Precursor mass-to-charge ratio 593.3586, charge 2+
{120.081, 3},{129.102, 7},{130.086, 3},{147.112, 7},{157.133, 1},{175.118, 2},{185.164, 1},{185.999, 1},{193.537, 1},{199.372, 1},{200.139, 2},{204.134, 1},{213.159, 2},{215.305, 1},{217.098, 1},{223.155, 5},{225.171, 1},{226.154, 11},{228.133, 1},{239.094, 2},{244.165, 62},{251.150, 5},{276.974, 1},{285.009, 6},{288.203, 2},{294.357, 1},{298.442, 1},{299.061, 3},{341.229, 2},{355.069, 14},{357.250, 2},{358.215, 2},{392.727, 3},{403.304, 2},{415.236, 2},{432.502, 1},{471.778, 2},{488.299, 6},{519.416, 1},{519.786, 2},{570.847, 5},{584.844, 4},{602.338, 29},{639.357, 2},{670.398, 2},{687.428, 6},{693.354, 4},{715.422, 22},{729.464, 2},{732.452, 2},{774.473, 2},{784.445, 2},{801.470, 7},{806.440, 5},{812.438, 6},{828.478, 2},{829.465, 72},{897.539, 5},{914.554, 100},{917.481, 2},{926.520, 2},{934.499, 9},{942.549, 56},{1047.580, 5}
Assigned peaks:
147.11  y1+
244.17  y2+
357.25  y3+
341.23  b3+
488.30  b4+
602.34  b5+
715.42  b6+
358.22  b6++
829.47  b7+
415.24  b7++
942.55  b8+
471.78  b8++
129.10  y1-H2O+
130.09  y1-NH3+
226.15  y2-H2O+
812.44  b7-NH3+
687.43  a6+
801.47  a7+
914.55  a8+
584.84  p-NH3++
200.14  int. NI-CO
228.13  int. NI
120.08  F immonium
Suggested sequence: RIAFNINIPK (confident, 99%)
Modified residues: none; Calculated monoisotopic mass: 1184.7030 Da; Mass error: -0.3 ppm; Protein: Succinate--CoA ligase [ADP-forming] subunit beta (sucC, P66871); Protein positions: 162-171; Protein's organism: Staphylococcus aureus

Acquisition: In terms of species, the sample is from Staphylococcus aureus. The study asks how host-mediated stress (acidic pH, neutrophils, murine abscesses) and antibiotic treatment promote antibiotic-tolerant persisters in Staphylococcus aureus. Proteomics of insoluble protein fractions was used to link protein aggregation with dormancy and regrowth. The digesting enzyme was trypsin. Which instrument? Q Exactive.